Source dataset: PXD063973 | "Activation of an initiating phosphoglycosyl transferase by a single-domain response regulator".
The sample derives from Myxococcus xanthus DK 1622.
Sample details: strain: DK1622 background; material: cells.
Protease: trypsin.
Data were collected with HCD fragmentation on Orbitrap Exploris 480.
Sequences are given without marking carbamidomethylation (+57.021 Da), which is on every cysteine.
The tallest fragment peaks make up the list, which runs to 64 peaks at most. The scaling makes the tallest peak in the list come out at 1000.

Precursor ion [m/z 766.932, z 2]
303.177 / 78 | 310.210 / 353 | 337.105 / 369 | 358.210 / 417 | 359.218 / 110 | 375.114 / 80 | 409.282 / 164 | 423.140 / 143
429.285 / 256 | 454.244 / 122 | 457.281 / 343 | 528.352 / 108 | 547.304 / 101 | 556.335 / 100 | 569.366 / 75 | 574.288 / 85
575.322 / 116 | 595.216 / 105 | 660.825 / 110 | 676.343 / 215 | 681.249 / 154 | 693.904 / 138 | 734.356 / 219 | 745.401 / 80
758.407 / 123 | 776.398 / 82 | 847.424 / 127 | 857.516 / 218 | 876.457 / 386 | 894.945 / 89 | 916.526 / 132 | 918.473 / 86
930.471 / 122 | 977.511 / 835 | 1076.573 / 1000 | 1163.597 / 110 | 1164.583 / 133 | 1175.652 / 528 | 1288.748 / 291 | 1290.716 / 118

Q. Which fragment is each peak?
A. 303.177: y2; 547.304: y4; 676.343: y5; 876.457: y7; 977.511: y8; 1076.573: y9; 1175.652: y10; 1288.748: y11; 358.210: b3; 457.281: b4; 857.516: b8; 429.285: a4; 758.407: p-NH3(2+); 310.210: PLV internal; 409.282: PLVV internal

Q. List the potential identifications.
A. {"FPLVVTSLEMLQR": 0.99}